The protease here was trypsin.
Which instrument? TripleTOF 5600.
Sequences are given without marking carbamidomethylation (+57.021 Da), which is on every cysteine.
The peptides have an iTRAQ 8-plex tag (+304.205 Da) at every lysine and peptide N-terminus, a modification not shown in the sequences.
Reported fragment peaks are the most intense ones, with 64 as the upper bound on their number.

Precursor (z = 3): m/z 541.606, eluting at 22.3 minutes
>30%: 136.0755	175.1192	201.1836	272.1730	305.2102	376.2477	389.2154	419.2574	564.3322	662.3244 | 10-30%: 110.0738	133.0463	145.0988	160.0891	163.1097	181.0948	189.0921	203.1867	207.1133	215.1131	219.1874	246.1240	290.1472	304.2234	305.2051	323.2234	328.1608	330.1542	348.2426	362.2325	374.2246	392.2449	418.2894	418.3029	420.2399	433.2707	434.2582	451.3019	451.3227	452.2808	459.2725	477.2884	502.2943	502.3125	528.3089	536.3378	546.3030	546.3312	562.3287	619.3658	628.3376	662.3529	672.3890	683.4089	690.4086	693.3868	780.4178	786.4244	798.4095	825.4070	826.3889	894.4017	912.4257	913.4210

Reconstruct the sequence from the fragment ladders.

The neutral mass is 1621.796 Da for the 3+ precursor at m/z 541.606.

With water plus a proton (19.018) as the starting point, the y ladder from the C-terminus reads:
y1 175.1192: +156.1014 = R
y2 290.1472: +115.0280 = D
y3 389.2154: +99.0682 = V
y4 502.2943: +113.0789 = L/I
y5 662.3244: +160.0301 = C(+57.02)
y6 825.4070: +163.0826 = Y
y7 912.4257: +87.0187 = S
Remaining mass between the last y ion and MH+: 710.38 = residues left unassigned

b ions read from the N-terminal end; the starting point is a proton (1.007):
b1 376.2477: +375.2404 = A with the terminal +304.21
b2 477.2884: +101.0407 = T
b3 564.3322: +87.0438 = S

Given the precursor mass, the b ion at 564.3322 and the y ion at 912.4257 break bonds that are 147.05 apart: F

ATSFSYCLVDR matches; calculated mass 1621.808 Da. The masses do not tell L from I, so that choice is not read from the ladders.

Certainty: 99%
Peak labels: 175.1192: y1 | 290.1472: y2 | 389.2154: y3 | 502.2943: y4 | 662.3244: y5 | 825.4070: y6 | 912.4257: y7 | 376.2477: b1 | 477.2884: b2 | 564.3322: b3 | 894.4017: y7-18 | 693.3868: b4-18 | 780.4178: b5-18 | 536.3378: a3 | 136.0755: immonium Y